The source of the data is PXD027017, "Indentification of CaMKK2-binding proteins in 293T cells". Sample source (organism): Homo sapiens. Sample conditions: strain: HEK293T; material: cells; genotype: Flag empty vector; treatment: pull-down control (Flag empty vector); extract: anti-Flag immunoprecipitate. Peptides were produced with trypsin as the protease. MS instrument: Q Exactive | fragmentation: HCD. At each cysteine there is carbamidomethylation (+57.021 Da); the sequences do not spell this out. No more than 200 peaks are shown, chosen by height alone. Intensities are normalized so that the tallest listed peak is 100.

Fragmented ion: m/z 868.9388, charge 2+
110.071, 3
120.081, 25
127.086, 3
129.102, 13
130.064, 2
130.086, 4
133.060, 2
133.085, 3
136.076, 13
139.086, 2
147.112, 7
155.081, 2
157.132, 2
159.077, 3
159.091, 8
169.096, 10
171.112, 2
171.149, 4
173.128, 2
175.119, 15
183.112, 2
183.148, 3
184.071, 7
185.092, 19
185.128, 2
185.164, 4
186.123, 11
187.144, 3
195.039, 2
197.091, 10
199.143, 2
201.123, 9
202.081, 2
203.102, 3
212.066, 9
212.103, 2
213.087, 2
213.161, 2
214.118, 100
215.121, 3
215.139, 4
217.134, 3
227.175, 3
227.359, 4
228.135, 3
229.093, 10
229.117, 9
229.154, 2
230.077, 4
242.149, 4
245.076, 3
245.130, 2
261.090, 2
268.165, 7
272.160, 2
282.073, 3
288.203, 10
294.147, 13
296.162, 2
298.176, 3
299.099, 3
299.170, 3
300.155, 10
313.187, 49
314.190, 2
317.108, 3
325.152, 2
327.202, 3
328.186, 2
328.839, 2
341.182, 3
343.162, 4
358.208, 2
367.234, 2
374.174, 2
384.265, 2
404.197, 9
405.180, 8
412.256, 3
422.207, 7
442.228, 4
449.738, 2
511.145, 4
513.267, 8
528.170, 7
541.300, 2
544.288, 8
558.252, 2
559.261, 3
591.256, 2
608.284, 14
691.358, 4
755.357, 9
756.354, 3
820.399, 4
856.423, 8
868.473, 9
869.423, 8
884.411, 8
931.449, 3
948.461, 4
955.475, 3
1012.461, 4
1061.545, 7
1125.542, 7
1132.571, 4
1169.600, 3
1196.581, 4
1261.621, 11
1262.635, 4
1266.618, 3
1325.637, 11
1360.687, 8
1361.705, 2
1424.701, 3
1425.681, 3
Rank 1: VNVVEALQEFWQM(ox)K, secure, 99%
Precursor mass error: +1.6 ppm | Matched intensity: 61% | Bonds covered: 12 of 13 | From protein: LIX1-like protein (LIX1L, Q8IVB5) | Organism: Homo sapiens | Observed mass: 1735.863 Da | Order not shown by the fragments: V1-N2
Peak labels: 120.081 is imm(F); 129.102 is y1-H2O; 130.086 is y1-NH3; 147.112 is y1; 157.132 is int AL-CO; 159.091 is imm(W); 171.149 is int VV-CO; 185.128 is int AL; 186.123 is a2; 197.091 is b2-NH3; 199.143 is int VV; 201.123 is int VE-CO; 214.118 is b2; 215.121 is b2 iso1; 229.117 is int VE; 242.149 is int LQ; 294.147 is y2; 296.162 is b3-NH3; 300.155 is int VEA; 313.187 is b3; 314.190 is b3 iso1; 328.186 is int VVE; 358.208 is y3-CH4SO; 404.197 is y3-H2O; 405.180 is y3-NH3; 412.256 is b4; 422.207 is y3; 442.228 is int NVVE; 541.300 is b5; 544.288 is y4-CH4SO; 591.256 is y4-NH3; 608.284 is y4; 691.358 is y5-CH4SO; 755.357 is y5; 756.354 is y5 iso1; 820.399 is y6-CH4SO; 884.411 is y6; 948.461 is y7-CH4SO; 1012.461 is y7; 1061.545 is y8-CH4SO; 1125.542 is y8; 1196.581 is y9; 1261.621 is y10-CH4SO; 1262.635 is y10-CH4SO iso1; 1325.637 is y10; 1360.687 is y11-CH4SO; 1424.701 is y11